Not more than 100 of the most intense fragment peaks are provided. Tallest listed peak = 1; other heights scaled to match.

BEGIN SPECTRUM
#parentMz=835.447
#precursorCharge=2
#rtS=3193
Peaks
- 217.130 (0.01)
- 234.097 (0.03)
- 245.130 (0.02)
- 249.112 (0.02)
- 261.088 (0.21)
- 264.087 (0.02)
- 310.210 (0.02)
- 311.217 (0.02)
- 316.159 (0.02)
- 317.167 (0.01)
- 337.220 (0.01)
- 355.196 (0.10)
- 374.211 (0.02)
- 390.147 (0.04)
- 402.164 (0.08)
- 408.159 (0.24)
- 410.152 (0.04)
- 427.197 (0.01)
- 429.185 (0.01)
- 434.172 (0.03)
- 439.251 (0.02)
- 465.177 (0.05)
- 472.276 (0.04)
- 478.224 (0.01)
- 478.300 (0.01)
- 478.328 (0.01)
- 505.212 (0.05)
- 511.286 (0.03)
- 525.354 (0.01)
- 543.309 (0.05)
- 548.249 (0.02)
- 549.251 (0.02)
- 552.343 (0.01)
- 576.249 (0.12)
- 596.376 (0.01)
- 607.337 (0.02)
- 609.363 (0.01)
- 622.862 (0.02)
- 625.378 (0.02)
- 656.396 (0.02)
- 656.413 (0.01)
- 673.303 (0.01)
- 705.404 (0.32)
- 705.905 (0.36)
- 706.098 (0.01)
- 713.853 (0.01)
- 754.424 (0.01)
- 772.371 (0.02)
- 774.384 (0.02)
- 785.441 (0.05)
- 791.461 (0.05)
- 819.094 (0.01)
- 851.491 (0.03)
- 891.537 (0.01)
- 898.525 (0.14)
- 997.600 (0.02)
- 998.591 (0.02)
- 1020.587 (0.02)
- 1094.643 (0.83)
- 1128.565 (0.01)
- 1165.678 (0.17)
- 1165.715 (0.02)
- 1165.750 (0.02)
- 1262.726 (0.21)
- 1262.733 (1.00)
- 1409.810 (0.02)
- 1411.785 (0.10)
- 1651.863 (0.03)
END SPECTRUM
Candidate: MEFPAPVIEIAVEPK
Posterior probability: 99%
Elemental formula: C78H124N16O22S
Monoisotopic mass: 1668.8797 Da
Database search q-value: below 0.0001
Species: Caulobacter vibrioides
Residues the ladder does not order: M1-E2, V12-K15
Labelled peaks: 1262.733 (y12+); 1094.643 (y10+); 705.905 (y13++ isotope); 705.404 (y13++); 408.159 (b3+); 261.088 (b2+); 1165.678 (y11+); 898.525 (y8+); 576.249 (b5+); 355.196 (y3-H2O+); 543.309 (y5+); 785.441 (y7+); 505.212 (b4+); 390.147 (b3-H2O+); 472.276 (y4+); 997.600 (y9+); 772.371 (b7+); 656.396 (y6+); 1409.810 (y13+); 245.130 (int(FP)); 439.251 (int(PVIE)); 310.210 (int(PVI)); 622.862 (y12-H2O++); 552.343 (int(PVIEI)); 478.300 (int(PAPVI)); 673.303 (b6+)

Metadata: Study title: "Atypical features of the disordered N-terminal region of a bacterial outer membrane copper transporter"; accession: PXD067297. The sample derives from Caulobacter vibrioides NA1000. Sample details: strain: NA1000; medium: PYE. Protein cleavage by trypsin. Mass spectrometer used: timsTOF Pro.